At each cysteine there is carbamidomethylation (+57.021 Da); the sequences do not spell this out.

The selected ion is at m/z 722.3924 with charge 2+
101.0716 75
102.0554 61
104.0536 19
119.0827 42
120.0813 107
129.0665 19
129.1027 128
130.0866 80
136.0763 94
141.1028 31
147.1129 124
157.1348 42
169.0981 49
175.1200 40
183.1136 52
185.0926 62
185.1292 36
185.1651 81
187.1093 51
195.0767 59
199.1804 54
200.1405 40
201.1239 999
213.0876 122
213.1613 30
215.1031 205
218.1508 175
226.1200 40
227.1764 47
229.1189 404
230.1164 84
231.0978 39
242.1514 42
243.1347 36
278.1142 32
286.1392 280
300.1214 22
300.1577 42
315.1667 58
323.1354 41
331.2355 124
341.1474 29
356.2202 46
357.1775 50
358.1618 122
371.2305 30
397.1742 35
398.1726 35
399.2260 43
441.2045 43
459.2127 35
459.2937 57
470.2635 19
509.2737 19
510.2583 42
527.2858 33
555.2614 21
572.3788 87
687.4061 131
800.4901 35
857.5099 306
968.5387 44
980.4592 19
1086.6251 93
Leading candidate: DLETQGIDLQIAK (0.90)
Formula: C62H106N16O23
Matched intensity: 71%
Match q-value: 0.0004
Protein match: Uncharacterized protein (SMACR_00711, A0A8S8ZSX0)
Location: 45-57
Protein's organism: Sordaria macrospora
Measured neutral mass: 1442.770 Da
Peak assignments:
147.11 y1
218.15 y2
331.24 y3
459.29 y4
572.38 y5
687.41 y6
800.49 y7
857.51 y8
1086.63 y10
229.12 b2
358.16 b3
459.21 b4
129.10 y1-H2O
130.09 y1-NH3
200.14 y2-H2O
968.54 y9-NH3
441.20 b4-H2O
201.12 a2
157.13 int IA-CO
185.13 int IA
213.09 int ET-H2O
230.12 int TQ
231.10 int ET
242.15 int LQ
243.13 int LE
286.14 int GID
357.18 int DLQ
399.23 int GIDL
470.26 int IDLQ
101.07 Q immonium
102.06 E immonium

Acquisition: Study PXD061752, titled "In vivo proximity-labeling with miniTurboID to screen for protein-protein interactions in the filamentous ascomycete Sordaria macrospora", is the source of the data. Sample species: Sordaria macrospora. Proximity labeling (BioID) with a smaller miniTurboID biotin ligase was tested in the filamentous fungus Sordaria macrospora, using the STRIPAK interactor SCI1 as bait. Strains expressing SCI1-TurboID, SCI1-miniTurboID (complementing a sci1 deletion) or free TurboID (control) were grown in three biological replicates, and biotinylated proteins were enriched and identified by label-free LC-MS. Mycelium grown 3 days in BMM, biotin pulse; lysis, Strep-Tactin affinity capture of biotinylated proteins, SDS-PAGE, in-gel trypsin digestion, C18 StageTips; nanoLC C18 on Q Exactive HF, data-dependent top10 HCD; MaxQuant LFQ. Sample conditions: material: mycelium, biotin affinity-enriched proteins; medium: Biomalt maize medium. Proteins were cut into peptides with trypsin. Tandem mass spectra were obtained on Q Exactive HF. These are deconvoluted peaks, so an ion of higher charge, the precursor included, can appear at its 1+ m/z.